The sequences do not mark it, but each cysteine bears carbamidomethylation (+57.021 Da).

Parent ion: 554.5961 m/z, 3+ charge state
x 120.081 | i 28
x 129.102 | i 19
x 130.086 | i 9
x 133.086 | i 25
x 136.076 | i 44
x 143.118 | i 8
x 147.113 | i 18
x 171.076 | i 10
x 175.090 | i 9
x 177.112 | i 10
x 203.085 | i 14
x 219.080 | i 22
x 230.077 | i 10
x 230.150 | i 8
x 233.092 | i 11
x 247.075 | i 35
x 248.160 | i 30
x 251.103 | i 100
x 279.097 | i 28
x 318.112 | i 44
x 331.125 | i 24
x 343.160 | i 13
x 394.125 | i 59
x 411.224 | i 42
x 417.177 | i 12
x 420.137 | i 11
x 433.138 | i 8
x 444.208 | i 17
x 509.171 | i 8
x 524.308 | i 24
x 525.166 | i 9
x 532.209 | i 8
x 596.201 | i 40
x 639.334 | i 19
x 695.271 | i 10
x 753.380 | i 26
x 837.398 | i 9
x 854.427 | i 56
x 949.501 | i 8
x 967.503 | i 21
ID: DYDMAVITNDIYTK
Certainty: near certain, 99%
Monoisotopic mass: 1660.7654 Da
Explained intensity: 86%
Species: Helicobacter pylori
Order taken from the database: D1-Y2
Peak labels:
- 251.103: a2
- 394.125: b3
- 854.427: y7
- 318.112: internal-DMA
- 136.076: imm Y
- 411.224: y3
- 596.201: b5
- 247.075: internal-DM
- 248.160: y2
- 279.097: b2
- 753.380: y6
- 524.308: y4
- 331.125: internal-TND
- 219.080: internal-DM-CO
- 967.503: y8
- 129.102: y1-H2O
- 639.334: y5
- 147.113: y1
- 444.208: internal-ITND
- 203.085: internal-MA
- 343.160: internal-NDI
- 417.177: internal-DMAV
- 695.271: b6
- 230.077: internal-ND
- 525.166: b4
- 130.086: y1-NH3
- 175.090: internal-MA-CO
- 837.398: y7-NH3
- 230.150: y2-H2O
- 949.501: y8-H2O

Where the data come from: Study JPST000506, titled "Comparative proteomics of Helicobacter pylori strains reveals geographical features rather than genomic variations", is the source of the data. Sample details: organism: Helicobacter pylori. Protease for the digest: trypsin.